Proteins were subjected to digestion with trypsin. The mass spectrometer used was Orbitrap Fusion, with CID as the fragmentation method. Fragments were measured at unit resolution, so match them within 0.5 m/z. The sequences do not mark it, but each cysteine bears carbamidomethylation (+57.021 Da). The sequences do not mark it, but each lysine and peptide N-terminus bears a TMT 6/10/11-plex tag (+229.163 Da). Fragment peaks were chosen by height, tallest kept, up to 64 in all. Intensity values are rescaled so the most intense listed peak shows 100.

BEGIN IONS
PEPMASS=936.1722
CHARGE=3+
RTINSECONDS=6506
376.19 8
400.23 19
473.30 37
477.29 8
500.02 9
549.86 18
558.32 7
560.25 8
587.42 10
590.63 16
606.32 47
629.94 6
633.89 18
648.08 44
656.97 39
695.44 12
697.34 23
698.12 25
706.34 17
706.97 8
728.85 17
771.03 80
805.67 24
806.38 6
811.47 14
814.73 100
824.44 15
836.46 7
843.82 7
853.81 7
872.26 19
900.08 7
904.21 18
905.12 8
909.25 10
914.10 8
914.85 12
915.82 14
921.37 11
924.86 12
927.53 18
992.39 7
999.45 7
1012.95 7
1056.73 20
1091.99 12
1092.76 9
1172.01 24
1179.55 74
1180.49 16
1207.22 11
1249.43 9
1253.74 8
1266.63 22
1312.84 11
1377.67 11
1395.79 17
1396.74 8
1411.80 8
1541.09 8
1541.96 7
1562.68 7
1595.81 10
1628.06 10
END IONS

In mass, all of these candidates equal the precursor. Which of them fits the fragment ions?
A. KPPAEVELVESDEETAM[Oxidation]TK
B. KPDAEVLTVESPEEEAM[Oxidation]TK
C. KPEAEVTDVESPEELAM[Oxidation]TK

Answer: B
Matched fragment ions of the b and y series: 6 for A, 30 for B and 6 for C.

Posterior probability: 99%
Matched peaks:
m/z 376.19: y1
m/z 477.29: y2
m/z 695.44: y4
m/z 824.44: y5
m/z 1179.55: y8
m/z 590.63: y8^2
m/z 1266.63: y9
m/z 633.89: y9^2
m/z 1395.79: y10
m/z 1595.81: y12
m/z 587.42: b1
m/z 400.23: b3^2
m/z 999.45: b5
m/z 549.86: b6^2
m/z 1312.84: b8
m/z 656.97: b8^2
m/z 1411.80: b9
m/z 706.34: b9^2
m/z 1541.09: b10
m/z 771.03: b10^2
m/z 1628.06: b11
m/z 814.73: b11^2
m/z 927.53: b13^2
m/z 992.39: b14^2
m/z 1056.73: b15^2
m/z 1091.99: b16^2
m/z 806.38: y5-H2O
m/z 1377.67: y10-H2O
m/z 648.08: b8-H2O^2
m/z 805.67: b11-H2O^2
m/z 1207.22: b18-H2O^2
m/z 606.32: b7^2 or y3-H2O
m/z 1180.49: y8 iso1
m/z 1396.74: y10 iso1
m/z 1541.96: b10 iso1